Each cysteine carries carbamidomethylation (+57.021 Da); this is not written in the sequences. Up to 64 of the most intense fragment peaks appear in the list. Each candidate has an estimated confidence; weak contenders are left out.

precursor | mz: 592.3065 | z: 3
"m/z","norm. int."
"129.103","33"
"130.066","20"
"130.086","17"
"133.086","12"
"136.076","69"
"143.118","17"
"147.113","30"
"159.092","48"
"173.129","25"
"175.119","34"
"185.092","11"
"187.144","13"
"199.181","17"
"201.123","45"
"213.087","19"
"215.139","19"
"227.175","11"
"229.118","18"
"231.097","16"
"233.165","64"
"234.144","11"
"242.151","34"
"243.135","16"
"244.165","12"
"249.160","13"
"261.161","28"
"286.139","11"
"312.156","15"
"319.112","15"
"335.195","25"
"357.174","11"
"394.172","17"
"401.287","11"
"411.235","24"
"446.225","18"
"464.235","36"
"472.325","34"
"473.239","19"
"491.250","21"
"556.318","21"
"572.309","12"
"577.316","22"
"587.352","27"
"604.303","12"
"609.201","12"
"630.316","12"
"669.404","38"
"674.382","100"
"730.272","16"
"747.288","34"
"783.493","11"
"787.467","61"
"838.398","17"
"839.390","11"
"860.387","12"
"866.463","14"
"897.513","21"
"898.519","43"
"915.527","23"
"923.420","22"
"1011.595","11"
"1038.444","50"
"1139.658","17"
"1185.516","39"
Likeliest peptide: ENDPSGFLQISDALIR (prob. 0.99)
Mods: none; Calculated monoisotopic mass: 1773.8897 Da; Precursor error: +4.5 ppm; Backbone bonds with an ion: 8 of 15; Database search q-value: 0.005; Precursor neutral mass: 1773.898 Da; Order not shown by the fragments: E1-F7
Peak labels: 175.119 [y1+], 401.287 [y3+], 472.325 [y4+], 587.352 [y5+], 674.382 [y6+], 730.272 [b7-NH3+], 747.288 [b7+], 787.467 [y7+], 860.387 [b8+], 897.513 [y8-H2O+], 915.527 [y8+]

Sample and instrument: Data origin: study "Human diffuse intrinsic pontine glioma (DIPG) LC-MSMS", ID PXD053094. In terms of species, the sample is from Homo sapiens. The sample: material: anti-Flag immunoprecipitate from whole-cell lysate; extract: Flag affinity pull-down, SDS-PAGE gel bands. The protein sample was treated with trypsin for digestion. Spectra were acquired by HCD fragmentation; the instrument was Q Exactive HF.